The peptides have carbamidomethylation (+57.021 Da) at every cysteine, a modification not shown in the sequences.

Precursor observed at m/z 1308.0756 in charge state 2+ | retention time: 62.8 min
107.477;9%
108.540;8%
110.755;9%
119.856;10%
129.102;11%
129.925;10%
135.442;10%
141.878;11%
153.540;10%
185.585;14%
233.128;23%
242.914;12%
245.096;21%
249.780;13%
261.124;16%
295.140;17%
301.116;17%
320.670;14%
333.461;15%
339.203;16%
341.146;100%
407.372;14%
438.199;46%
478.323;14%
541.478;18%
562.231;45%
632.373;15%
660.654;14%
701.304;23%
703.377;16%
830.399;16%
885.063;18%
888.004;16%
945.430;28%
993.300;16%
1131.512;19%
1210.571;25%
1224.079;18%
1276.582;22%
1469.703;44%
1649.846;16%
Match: (pyro)-QGTAPM(ox)PYWDPLQWMIEQCHK, 0.90
Modified residues: cyclisation to pyroglutamate on the N-terminus and oxidation on M6 | Chemical formula: C118H167N29O33S3 | Mass error: -2.9 ppm | Intensity explained: 41% | Bonds covered: 6 of 20 | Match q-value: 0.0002 | Measured neutral mass: 2614.137 Da
Marked peaks:
107.477;9% = ?
108.540;8% = ?
110.755;9% = ?
119.856;10% = ?
129.102;11% = y1-H2O
129.925;10% = ?
135.442;10% = ?
141.878;11% = ?
153.540;10% = ?
185.585;14% = ?
233.128;23% = ?
242.914;12% = ?
245.096;21% = ?
249.780;13% = ?
261.124;16% = ?
295.140;17% = ?
301.116;17% = ?
320.670;14% = ?
333.461;15% = ?
339.203;16% = internal-PLQ
341.146;100% = b4
407.372;14% = ?
438.199;46% = b5
478.323;14% = ?
541.478;18% = ?
562.231;45% = internal-PYWD
632.373;15% = ?
660.654;14% = ?
701.304;23% = y5
703.377;16% = ?
830.399;16% = ?
885.063;18% = ?
888.004;16% = ?
945.430;28% = y7
993.300;16% = ?
1131.512;19% = y8
1210.571;25% = ?
1224.079;18% = ?
1276.582;22% = ?
1469.703;44% = y11
1649.846;16% = ?

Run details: Source species: Prevotella intermedia ATCC 25611 = DSM 20706. Experimental condition: strain: ATCC 25611. The proteins underwent trypsin digestion. MS instrument: Orbitrap Fusion Lumos.